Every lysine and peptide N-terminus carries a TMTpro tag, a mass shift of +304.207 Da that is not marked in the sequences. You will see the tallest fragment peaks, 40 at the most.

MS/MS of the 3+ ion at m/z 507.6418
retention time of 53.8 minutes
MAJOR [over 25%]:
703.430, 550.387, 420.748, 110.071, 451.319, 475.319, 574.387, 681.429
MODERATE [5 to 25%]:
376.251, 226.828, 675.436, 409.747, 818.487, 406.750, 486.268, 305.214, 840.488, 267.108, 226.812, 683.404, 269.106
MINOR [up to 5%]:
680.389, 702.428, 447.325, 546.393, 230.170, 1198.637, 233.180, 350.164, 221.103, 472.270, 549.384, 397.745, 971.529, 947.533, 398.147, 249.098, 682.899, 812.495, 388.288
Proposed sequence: AVVEHMVK
Reliability: near certain, 99%
Explained intensity: 88%
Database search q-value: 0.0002
From protein: Oxidoreductase (Bd1317, Q6MNE1)
Marked peaks:
ion	m/z
y1	451.319
y2	550.387
y3	681.429
y4	818.487
y4^2	409.747
y5	947.533
b1	376.251
b2	475.319
b3	574.387
b4	703.430
b5	840.488
b5^2	420.748
b6	971.529
b6^2	486.268
a2	447.325
a3	546.393
a4	675.436
a5	812.495
int. EH-H2O	249.098
int. EH	267.108
int. HM	269.106
int. EHM	398.147
imm(H)	110.071
whole tag	305.214

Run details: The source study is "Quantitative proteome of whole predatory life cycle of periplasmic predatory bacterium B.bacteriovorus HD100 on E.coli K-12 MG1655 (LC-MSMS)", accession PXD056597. The biological source of the sample is Bdellovibrio bacteriovorus HD100. Sample details: strain: HD100 and K-12 MG1655; material: cell pellet; genotype: wild type; medium: Ca/HEPES buffer. Digestion was done with trypsin. Measurements were performed with Orbitrap Fusion Lumos as the instrument.